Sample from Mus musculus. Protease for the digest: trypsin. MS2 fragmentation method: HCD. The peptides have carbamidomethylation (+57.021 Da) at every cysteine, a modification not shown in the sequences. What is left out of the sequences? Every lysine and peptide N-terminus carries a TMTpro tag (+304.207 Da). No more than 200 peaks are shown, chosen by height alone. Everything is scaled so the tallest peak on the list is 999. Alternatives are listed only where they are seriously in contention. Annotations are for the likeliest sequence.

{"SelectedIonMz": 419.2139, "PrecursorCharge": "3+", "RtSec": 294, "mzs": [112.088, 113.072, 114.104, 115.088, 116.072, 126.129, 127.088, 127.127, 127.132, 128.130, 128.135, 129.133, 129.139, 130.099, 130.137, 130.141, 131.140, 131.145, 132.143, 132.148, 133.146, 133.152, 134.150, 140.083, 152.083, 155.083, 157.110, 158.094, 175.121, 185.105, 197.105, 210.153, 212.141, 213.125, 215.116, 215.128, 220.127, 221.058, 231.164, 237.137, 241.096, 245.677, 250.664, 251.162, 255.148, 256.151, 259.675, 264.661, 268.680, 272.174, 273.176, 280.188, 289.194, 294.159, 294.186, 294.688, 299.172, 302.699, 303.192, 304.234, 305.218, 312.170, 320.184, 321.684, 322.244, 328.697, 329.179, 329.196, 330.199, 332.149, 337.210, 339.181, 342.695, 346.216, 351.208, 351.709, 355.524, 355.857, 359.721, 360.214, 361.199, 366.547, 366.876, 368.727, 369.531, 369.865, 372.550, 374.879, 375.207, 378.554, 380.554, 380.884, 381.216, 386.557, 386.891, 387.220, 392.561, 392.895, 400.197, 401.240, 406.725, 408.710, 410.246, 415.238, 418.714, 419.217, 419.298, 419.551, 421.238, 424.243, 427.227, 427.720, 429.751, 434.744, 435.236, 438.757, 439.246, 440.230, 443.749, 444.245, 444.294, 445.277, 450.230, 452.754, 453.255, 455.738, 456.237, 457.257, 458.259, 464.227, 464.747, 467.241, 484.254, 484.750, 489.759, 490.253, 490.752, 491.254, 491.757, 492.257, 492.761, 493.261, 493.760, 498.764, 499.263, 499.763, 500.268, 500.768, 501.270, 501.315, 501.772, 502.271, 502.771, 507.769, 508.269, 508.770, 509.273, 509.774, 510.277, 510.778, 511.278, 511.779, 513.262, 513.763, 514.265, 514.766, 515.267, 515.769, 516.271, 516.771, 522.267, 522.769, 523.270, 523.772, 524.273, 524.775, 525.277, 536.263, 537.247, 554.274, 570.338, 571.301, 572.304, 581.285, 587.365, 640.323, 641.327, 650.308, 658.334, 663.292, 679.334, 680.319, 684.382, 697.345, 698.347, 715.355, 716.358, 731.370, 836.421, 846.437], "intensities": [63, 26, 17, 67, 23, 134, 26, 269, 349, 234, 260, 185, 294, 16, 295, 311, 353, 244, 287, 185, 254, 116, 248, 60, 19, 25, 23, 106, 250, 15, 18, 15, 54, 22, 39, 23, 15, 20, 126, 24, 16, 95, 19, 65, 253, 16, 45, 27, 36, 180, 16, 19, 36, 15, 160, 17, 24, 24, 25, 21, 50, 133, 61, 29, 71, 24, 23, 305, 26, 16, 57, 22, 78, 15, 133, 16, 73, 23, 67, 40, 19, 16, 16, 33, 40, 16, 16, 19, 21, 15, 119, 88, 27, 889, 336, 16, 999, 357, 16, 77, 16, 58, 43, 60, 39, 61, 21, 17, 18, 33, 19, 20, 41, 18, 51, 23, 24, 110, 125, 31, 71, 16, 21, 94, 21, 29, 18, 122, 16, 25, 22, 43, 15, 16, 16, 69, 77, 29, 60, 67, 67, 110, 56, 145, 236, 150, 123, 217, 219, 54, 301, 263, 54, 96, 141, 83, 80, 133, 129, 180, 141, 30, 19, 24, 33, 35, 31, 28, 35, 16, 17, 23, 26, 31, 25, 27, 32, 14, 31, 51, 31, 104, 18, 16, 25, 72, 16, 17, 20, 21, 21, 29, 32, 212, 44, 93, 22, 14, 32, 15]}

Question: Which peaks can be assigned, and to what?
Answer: 175.121 [y1], 272.174 [y2], 329.196 [y3], 457.257 [y4], 571.301 [y5], 231.164 [b1++], 259.675 [b2++], 400.197 [b4++], 464.227 [b5++], 157.110 [y1-H2O], 158.094 [y1-NH3], 255.148 [y2-NH3], 312.170 [y3-NH3], 439.246 [y4-H2O], 440.230 [y4-NH3], 554.274 [y5-NH3], 640.323 [y6-H3PO4], 697.345 [y7-H3PO4], 501.315 [b2-NH3], 251.162 [b2-NH3++], 587.365 [b3-H3PO4], 294.186 [b3-H3PO4++], 351.208 [b4-H3PO4++], 415.238 [b5-H3PO4++], 443.749 [b6-H3PO4++], 386.557 [p-H3PO4+++], 419.217 [p+++], 112.088 [imm(R-NH3)], 305.218 [tag ion], 126.129 [tag reporter], 127.127 [tag reporter], 127.132 [tag reporter], 128.130 [tag reporter], 128.135 [tag reporter], 129.133 [tag reporter], 129.139 [tag reporter], 130.137 [tag reporter], 130.141 [tag reporter], 131.140 [tag reporter], 131.145 [tag reporter], 132.143 [tag reporter], 132.148 [tag reporter], 133.146 [tag reporter], 133.152 [tag reporter], 134.150 [tag reporter], 256.151 [y2-NH3 13C], 273.176 [y2 13C], 294.688 [b3-H3PO4++ 13C], 330.199 [y3 13C], 351.709 [b4-H3PO4++ 13C], 386.891 [p-H3PO4+++ 13C], 419.551 [p+++ 13C], 458.259 [y4 13C], 572.304 [y5 13C], 641.327 [y6-H3PO4 13C], 698.347 [y7-H3PO4 13C]

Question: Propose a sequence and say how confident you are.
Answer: RGS[Phospho]NQGPR
Reliability: 99%

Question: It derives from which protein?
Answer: Metabotropic glycine receptor (Gpr158, Q8C419), residues 237 to 244.